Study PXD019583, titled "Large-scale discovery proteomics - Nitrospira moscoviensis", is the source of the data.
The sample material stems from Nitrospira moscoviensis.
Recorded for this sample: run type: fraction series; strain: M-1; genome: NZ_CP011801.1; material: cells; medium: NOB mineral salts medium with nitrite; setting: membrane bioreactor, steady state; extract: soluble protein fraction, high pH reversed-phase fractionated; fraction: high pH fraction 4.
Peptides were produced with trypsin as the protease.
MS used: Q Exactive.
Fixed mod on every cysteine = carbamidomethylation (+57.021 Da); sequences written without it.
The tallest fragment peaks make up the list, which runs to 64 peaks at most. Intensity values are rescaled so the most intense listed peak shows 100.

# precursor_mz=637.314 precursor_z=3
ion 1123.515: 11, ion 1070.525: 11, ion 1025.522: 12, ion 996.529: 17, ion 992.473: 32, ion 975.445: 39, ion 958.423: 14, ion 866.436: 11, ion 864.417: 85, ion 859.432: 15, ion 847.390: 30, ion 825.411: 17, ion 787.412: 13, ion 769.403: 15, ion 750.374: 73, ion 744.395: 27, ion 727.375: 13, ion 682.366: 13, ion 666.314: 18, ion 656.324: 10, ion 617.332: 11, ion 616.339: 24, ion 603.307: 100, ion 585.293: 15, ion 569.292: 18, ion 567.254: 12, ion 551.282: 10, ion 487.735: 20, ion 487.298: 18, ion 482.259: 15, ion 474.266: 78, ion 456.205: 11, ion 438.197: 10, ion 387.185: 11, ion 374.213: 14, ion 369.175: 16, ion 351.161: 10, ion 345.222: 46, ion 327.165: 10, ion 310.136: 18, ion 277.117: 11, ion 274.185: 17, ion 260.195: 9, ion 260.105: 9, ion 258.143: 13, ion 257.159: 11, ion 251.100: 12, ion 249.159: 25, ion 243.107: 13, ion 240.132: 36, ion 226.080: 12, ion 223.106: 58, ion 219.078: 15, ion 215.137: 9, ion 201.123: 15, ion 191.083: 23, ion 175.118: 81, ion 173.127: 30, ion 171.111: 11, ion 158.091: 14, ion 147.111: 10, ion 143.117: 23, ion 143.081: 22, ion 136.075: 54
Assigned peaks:
175.118: y1 +R
274.185: y2 +V
345.222: y3 +A
474.266: y4 +E
603.307: y5 +E
750.374: y6 +F
864.417: y7 +N
992.473: y8 +Q
1123.515: y9 +M
258.143: b2 +EK
387.185: b3 +E
787.412: b7
158.091: y1-NH3
257.159: y2-NH3
585.293: y5-H2O
847.390: y7-NH3
975.445: y8-NH3
487.735: y8-H2O^2
240.132: b2-H2O
369.175: b3-H2O
482.259: b4-H2O
569.292: b5-H2O
769.403: b7-H2O
143.117: AV-CO internal
171.111: AV internal
173.127: LS-CO internal
191.083: SM-CO internal
201.123: LS internal
219.078: SM internal
243.107: QN internal
260.105: MQ internal
277.117: FE internal
What it could be:
1. EKELSISMQNFEEAVR (very high, 99%)
Formula: C81H132N22O29S
Calculated mass: 1908.9251 Da
Matched intensity: 64%
Protein: Negative regulator of genetic competence ClpC/MecB (clpC, A0A0K2GD33)
Organism: Nitrospira moscoviensis
Order taken from the database: E1-K2, L4-S7